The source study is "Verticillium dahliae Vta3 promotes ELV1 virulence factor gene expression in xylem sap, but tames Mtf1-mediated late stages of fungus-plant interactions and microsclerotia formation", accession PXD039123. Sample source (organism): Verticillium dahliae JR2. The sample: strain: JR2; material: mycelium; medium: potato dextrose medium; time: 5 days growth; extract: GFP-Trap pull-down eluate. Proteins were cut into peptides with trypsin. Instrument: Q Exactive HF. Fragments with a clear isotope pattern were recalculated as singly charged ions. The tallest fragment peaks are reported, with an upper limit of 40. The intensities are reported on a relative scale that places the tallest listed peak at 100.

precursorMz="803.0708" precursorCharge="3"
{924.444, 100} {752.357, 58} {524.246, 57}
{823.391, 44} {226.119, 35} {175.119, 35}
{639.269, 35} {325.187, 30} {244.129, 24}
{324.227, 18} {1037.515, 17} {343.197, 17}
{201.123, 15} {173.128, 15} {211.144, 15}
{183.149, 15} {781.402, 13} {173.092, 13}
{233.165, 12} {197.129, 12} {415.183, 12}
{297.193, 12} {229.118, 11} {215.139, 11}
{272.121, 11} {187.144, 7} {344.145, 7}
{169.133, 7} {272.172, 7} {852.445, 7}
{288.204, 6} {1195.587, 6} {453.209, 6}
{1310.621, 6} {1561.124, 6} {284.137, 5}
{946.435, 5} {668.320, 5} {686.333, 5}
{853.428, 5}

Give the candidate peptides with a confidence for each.
AATVIDDLAAGVDGTITALDAYDR
Est. probability: 99%

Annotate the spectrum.
| m/z | ion |
|---|---|
| 173.09 | internal-AT |
| 173.13 | internal-TV-CO |
| 175.12 | y1 |
| 187.14 | internal-TI-CO |
| 197.13 | internal-TI-H2O |
| 201.12 | internal-TV |
| 215.14 | internal-TI |
| 226.12 | b3-H2O |
| 229.12 | internal-ID |
| 244.13 | b3 |
| 325.19 | b4-H2O |
| 343.20 | b4 |
| 344.15 | internal-IDD |
| 415.18 | internal-DDLA |
| 453.21 | y3 |
| 524.25 | y4 |
| 639.27 | y5 |
| 668.32 | b7-H2O |
| 686.33 | b7 |
| 752.36 | y6 |
| 781.40 | b8-H2O |
| 823.39 | y7 |
| 852.45 | b9-H2O |
| 924.44 | y8 |
| 1037.52 | y9 |
| 1195.59 | y11 |
| 1310.62 | y12 |